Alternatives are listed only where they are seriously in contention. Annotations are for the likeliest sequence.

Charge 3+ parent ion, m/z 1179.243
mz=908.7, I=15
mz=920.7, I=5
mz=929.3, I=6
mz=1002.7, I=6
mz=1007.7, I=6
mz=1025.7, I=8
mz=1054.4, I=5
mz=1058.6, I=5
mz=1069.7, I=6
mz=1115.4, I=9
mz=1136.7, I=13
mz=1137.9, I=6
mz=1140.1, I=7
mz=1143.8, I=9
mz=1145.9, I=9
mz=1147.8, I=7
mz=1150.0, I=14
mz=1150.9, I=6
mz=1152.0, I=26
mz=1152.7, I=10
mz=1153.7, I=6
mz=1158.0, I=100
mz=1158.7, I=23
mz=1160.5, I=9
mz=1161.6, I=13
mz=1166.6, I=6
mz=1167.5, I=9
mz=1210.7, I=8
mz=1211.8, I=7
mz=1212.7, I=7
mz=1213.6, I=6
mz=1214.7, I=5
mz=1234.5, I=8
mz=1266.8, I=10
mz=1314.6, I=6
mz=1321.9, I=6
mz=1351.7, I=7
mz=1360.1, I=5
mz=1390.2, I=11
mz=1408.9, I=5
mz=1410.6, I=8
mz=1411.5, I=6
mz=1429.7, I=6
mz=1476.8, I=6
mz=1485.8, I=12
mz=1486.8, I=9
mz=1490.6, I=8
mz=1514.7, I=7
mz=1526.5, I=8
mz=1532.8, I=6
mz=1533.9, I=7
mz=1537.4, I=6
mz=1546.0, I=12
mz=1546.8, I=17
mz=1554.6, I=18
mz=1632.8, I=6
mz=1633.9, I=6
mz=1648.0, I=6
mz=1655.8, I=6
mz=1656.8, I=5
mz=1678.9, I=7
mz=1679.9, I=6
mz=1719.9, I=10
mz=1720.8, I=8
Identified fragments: 908.7 (b16 2+); 1002.7 (y19 2+); 1025.7 (b18 2+); 1069.7 (y9); 1152.7 (b22-H2O 2+); 1161.6 (b22 2+); 1210.7 (y23 2+); 1314.6 (y12); 1410.6 (y27 2+); 1429.7 (b28 2+); 1485.8 (y15); 1486.8 (y15 isotope); 1554.6 (y29 2+); 1632.8 (y16); 1633.9 (y16 isotope); 1678.9 (b15); 1679.9 (b15 isotope); 1719.9 (y17); 1720.8 (y17 isotope)
Best hit: KLADQC[+57.0215]TGLQGFLVFHSFGGGTGSGFTSLLM[+15.9949]ER via the M+1 peak - 0.60; alternatively KLADQC[+57.0215]TGLQ[+0.9840]GFLVFHSFGGGTGSGFTSLLM[+15.9949]ER - 0.20
The 1 Da shift has two readings: isotope or deamidation.
Observed mass: 3534.707 Da (M+1 peak)

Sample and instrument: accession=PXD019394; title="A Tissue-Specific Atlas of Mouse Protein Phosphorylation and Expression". Sample species: Mus musculus. Experimental condition: run type: fraction series; material: brain; extract: whole proteome, in-gel tryptic digest; fraction: 8. The sample was digested using trypsin. Fragmentation was carried out by CID, with LTQ Orbitrap as the instrument. Fragment masses are of low resolution, good to about 0.5 m/z.